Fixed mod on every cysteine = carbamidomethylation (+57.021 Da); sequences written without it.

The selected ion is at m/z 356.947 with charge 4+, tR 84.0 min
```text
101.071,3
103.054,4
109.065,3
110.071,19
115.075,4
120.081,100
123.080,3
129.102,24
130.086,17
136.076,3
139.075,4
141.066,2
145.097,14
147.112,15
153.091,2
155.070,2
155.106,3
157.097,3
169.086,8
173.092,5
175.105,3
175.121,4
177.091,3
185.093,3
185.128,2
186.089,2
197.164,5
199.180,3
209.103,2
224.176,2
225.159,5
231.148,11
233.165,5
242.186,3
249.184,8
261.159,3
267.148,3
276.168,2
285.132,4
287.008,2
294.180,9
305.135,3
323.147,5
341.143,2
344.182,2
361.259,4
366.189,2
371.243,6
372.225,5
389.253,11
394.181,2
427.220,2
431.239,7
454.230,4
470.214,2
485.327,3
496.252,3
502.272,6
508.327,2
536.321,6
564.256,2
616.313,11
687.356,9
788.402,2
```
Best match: KLFFTTANAHFK (confidence 0.99)
Formula: C69H101N17O16; Calculated mass: 1423.7612 Da; Share of listed intensity explained: 73%; Cleavages seen: 10 of 11; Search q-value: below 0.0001; Protein: DmX-like protein 2 (Dmxl2, Q8BPN8); Taxon: Mus musculus; Measured neutral mass: 1423.759 Da; Residues the ladder does not order: K1-L2
Ion assignments:
147.11,y1
294.18,y2
431.24,y3
502.27,y4
616.31,y5
687.36,y6
344.18,y6(2+)
788.40,y7
242.19,b2
389.25,b3
536.32,b4
129.10,y1-H2O
130.09,y1-NH3
276.17,y2-H2O
224.18,b2-H2O
225.16,b2-NH3
371.24,b3-H2O
372.23,b3-NH3
361.26,a3
508.33,a4
145.10,int(TA-CO)
173.09,int(TA)
186.09,int(AN)
209.10,int(AH)
233.17,int(LF-CO)
261.16,int(LF)
285.13,int(HF)
323.15,int(NAH)
394.18,int(ANAH)
470.21,int(NAHF)
110.07,immonium H
120.08,immonium F

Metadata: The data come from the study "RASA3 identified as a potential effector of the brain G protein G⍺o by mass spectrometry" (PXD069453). Derived from Mus musculus. Experimental condition: material: whole brain lysate immunoprecipitate; treatment: anti-Gαo IP, GTPγS; dose: 100 µM nucleotide; extract: gel plug in-gel tryptic digest. Digestion of the proteins employed trypsin. Instrument: Q Exactive Plus; fragmentation: HCD.